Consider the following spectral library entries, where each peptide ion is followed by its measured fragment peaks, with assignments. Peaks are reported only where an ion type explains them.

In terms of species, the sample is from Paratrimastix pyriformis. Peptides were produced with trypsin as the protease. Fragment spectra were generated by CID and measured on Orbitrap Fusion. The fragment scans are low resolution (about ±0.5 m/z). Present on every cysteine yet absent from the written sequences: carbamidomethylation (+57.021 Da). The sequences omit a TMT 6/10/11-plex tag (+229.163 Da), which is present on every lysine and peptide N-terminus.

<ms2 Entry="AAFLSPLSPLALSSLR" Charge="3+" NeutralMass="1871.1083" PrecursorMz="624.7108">
<Mz>375.21 376.09 428.72 462.32 472.23 508.99 519.28 548.40 568.40 575.37 576.35 577.54 614.19 618.80 632.34 633.28 646.29 649.48 701.38 706.28 719.41 720.42 740.52 759.34 784.12 840.38 856.50 857.61 929.47 930.57 943.49 944.56 1016.53 1017.45</Mz>
<h>20 6 30 35 22 88 6 20 30 27 7 100 20 14 23 7 12 40 12 63 100 18 5 11 6 5 81 35 23 7 29 12 20 16</h>
<annotation>"y3" "y3 iso1" "y8²⁺" "y4" "y9²⁺" "b8²⁺" "b3" "b9-H2O²⁺" "y11-H2O²⁺" "y5" "y5 iso1" "y11²⁺" "b10²⁺" "precursor-H2O³⁺" "b4" "b4 iso1" "y6" "b11²⁺" "b5-H2O" "b12²⁺" "b5" "b5 iso1" "b13-H2O²⁺" "y7" "b14-H2O²⁺" "b15-H2O²⁺" "y8" "y8 iso1" "b7" "b7 iso1" "y9" "y9 iso1" "b8" "b8 iso1"</annotation>
</ms2>
Assignment confidence: 0.99

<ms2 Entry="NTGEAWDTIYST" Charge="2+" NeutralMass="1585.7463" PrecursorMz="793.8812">
<Mz>370.17 474.29 684.31 784.81 956.52 985.58 1003.46 1104.58 1217.70 1218.81 1380.73</Mz>
<h>30 13 11 54 8 42 12 22 100 12 22</h>
<annotation>"y3" "a3" "b5-H2O" "precursor-H2O²⁺" "y8" "b7-H2O" "b7" "b8" "b9" "b9 iso1" "b10"</annotation>
</ms2>
Assignment confidence: 0.99

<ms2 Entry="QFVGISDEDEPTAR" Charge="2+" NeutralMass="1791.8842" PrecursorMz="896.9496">
<Mz>358.36 427.13 444.25 477.36 505.26 555.26 573.18 604.28 661.23 688.20 746.42 774.38 775.27 817.35 843.34 888.17 958.41 976.56 1019.45 1020.53 1105.70 1132.66 1189.65 1220.67 1221.62 1288.66 1289.63 1349.75 1350.58 1435.70 1436.72</Mz>
<h>24 5 38 5 19 13 64 20 12 12 7 19 3 36 15 34 3 38 16 3 10 4 35 100 10 18 3 28 5 16 3</h>
<annotation>"b1" "y4-NH3" "y4" "a2" "b2" "y5-H2O" "y5" "b3" "b4" "y6" "a5" "b5" "b5 iso1" "y7" "b6-H2O" "precursor-H2O²⁺" "b7-H2O" "b7" "y9" "y9 iso1" "b8" "y10" "y11" "b9" "b9 iso1" "y12" "y12 iso1" "b10" "b10 iso1" "y13" "y13 iso1"</annotation>
</ms2>
Assignment confidence: 0.99

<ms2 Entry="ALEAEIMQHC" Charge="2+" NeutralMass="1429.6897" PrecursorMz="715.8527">
<Mz>298.11 301.28 316.11 414.26 426.13 427.10 444.12 543.20 575.15 614.28 617.95 626.79 688.37 707.07 743.29 744.42 828.42 856.50 888.35 987.60 1017.45 1087.56 1115.58 1116.65 1130.52</Mz>
<h>8 4 33 4 8 9 4 15 13 10 12 55 14 48 42 3 3 56 8 48 3 6 100 17 4</h>
<annotation>"y2-H2O" "b1" "y2" "b2" "y3-H2O" "y3-NH3" "y3" "b3" "y4" "b4" "b9-H2O²⁺" "b9²⁺" "y5" "precursor-H2O²⁺" "b5" "b5 iso1" "a6" "b6" "y7" "b7" "y8" "a8" "b8" "b8 iso1" "y9"</annotation>
</ms2>
Assignment confidence: 0.99